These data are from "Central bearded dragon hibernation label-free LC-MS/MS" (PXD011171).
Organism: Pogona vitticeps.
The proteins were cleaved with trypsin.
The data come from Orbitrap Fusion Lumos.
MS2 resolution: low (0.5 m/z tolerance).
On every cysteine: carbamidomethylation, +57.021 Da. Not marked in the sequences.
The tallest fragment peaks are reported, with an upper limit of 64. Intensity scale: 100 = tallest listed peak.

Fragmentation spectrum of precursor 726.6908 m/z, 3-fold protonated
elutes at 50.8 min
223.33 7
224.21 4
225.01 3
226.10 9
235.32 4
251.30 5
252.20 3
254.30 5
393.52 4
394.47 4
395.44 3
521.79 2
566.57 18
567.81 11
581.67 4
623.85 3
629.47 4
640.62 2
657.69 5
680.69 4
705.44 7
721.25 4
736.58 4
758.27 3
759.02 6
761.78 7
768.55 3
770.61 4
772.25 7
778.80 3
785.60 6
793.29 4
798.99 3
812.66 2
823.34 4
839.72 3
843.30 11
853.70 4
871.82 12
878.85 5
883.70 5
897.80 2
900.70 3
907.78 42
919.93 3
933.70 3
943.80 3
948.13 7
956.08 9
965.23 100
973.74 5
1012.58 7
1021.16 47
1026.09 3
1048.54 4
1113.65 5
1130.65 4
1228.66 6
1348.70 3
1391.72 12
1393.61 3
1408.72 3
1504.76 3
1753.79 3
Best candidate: HIDGAYIYDTEDQVGRAVR 50%; alternatively HIDGAYLYDTEDQVGRAVR 50%
Neutral mass: 2177.051 Da
Labelled peaks, assuming the first:
y7-NH3: 768.55
y7: 785.60
y14^2+: 843.30
y8: 900.70
y18^2+: 1021.16
b9: 1048.54
y10: 1130.65
y12-NH3: 1391.72
b12: 1393.61
y12: 1408.72